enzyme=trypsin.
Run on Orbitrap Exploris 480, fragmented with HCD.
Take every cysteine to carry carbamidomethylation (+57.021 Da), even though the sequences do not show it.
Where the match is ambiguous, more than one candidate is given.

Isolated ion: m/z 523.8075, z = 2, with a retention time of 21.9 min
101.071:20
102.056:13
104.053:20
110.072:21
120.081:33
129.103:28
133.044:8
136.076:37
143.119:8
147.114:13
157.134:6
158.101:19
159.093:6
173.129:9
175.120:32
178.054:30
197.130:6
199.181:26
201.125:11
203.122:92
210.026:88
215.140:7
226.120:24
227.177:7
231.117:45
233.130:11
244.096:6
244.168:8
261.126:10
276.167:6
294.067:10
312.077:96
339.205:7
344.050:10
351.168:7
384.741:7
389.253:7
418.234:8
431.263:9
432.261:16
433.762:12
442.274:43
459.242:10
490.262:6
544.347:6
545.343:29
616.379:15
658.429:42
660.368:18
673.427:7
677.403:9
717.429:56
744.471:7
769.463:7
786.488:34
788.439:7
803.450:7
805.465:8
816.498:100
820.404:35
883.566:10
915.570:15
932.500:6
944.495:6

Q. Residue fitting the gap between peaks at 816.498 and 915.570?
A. Between the peaks lies a gap of 99.072, matching valine (V), for which the residue mass is 99.068.

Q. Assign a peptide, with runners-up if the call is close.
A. MVVTNLLTR [0.99]

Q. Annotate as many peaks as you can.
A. y1 +R at 175.120, y2 +T at 276.167, y3 +L at 389.253, y5 +NL at 616.379, y6 +T at 717.429, y7 +V at 816.498, y8 +V at 915.570, b2 +MV at 231.117, a2 at 203.122, imm M at 104.053

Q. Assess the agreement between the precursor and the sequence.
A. Referenced to the computed m/z of 523.8050, the error is +4.8 ppm.

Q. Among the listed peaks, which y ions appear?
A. y1, y2, y3, y5, y6, y7 and y8.

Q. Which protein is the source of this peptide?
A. Leiomodin-3 (Lmod3, E9QA62), residues 395 to 403.

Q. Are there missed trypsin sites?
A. It has none.